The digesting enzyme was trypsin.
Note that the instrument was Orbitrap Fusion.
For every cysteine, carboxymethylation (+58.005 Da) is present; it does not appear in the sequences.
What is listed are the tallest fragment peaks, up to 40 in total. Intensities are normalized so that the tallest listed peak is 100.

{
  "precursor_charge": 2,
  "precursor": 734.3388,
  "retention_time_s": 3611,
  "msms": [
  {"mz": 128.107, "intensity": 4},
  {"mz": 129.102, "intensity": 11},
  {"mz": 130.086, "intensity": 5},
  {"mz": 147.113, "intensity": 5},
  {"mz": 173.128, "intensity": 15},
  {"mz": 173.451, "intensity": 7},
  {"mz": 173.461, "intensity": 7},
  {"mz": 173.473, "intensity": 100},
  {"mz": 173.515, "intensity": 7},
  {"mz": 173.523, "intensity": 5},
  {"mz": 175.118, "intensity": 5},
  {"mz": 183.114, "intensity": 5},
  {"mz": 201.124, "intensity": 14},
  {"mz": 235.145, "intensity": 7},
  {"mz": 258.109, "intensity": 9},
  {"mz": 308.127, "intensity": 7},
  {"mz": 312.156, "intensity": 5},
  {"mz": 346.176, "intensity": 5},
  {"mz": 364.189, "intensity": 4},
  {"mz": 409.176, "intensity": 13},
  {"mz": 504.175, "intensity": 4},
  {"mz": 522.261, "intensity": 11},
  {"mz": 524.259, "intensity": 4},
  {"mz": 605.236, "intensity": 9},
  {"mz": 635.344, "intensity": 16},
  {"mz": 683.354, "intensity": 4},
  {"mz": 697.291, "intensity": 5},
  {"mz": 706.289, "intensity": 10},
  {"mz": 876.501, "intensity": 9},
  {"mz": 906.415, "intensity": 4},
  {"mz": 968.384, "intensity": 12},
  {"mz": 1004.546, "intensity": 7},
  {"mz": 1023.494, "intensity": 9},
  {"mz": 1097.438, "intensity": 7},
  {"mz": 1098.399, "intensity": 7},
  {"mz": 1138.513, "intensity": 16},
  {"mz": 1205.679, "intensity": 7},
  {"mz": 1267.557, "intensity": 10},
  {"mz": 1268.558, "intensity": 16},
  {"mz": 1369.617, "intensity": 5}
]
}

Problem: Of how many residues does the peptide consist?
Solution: A total of 12 residues.

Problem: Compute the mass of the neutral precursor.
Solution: Neutral mass = 2 × (m/z − 1.00728) = 1466.663 Da.

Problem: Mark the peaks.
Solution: 129.102 (y(1)-H2O) | 130.086 (y(1)-NH3) | 147.113 (y(1)) | 173.128 (a(2)) | 183.114 (b(2)-H2O) | 201.124 (b(2)) | 308.127 (y(2)) | 312.156 (b(3)-H2O) | 409.176 (y(3)) | 504.175 (internal DCQV) | 522.261 (y(4)) | 635.344 (y(5)) | 1023.494 (y(8)) | 1138.513 (y(9)) | 1267.557 (y(10))

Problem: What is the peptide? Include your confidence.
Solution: VTEDCQVLLTCK (confidence 0.99)